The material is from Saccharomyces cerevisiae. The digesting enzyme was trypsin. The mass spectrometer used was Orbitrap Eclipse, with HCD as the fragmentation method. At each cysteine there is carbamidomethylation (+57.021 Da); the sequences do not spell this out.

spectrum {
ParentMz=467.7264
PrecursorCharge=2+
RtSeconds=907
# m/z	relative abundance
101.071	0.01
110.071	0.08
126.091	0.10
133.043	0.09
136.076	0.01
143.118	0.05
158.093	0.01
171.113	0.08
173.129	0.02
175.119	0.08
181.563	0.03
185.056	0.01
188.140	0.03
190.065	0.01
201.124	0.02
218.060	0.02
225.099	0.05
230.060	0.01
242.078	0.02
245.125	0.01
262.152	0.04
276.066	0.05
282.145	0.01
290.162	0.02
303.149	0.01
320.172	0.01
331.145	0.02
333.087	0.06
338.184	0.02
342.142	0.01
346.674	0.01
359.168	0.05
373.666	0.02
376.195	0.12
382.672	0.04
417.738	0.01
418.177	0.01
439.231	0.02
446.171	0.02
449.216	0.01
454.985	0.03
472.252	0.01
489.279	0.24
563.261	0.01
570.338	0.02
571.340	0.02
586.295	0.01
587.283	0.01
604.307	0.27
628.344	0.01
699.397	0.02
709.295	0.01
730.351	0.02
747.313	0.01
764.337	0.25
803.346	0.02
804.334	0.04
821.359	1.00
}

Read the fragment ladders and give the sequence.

The precursor at m/z 467.7264, charge 2+, has a neutral mass of 933.438 Da.

We read the y series from the C-terminus, starting from water plus a proton (19.018):
y1 175.119: +156.101 = R
y2 262.152: +87.033 = S
y3 376.195: +114.043 = N
y4 489.279: +113.084 = L/I
y5 604.307: +115.028 = D
y6 764.337: +160.030 = C(+57.02)
y7 821.359: +57.022 = G
How far from the last y ion to MH+? 113.09 = L/I

b series from the N-terminal end, starting value H+ (1.007):
b2 171.113: +170.106 = a gap that fits A + V, or G + L/I (order open)
b3 331.145: +160.032 = C(+57.02)
b4 446.171: +115.026 = D

So the match is IGCDINSR, and its mass works out to 933.434 Da. Note that the steps do not separate L from I.

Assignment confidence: 0.99
Assignments: 175.119 = y1, 262.152 = y2, 376.195 = y3, 489.279 = y4, 604.307 = y5, 764.337 = y6, 382.672 = y6++, 821.359 = y7, 171.113 = b2, 331.145 = b3, 446.171 = b4, 158.093 = y1-NH3, 245.125 = y2-NH3, 359.168 = y3-NH3, 472.252 = y4-NH3, 586.295 = y5-H2O, 587.283 = y5-NH3, 747.313 = y6-NH3, 373.666 = y6-H2O++, 803.346 = y7-H2O, 804.334 = y7-NH3, 143.118 = a2, 303.149 = a3, 418.177 = a4, 190.065 = internal GC-CO, 218.060 = internal GC, 276.066 = internal CD, 333.087 = internal GCD, 133.043 = C(cam) immonium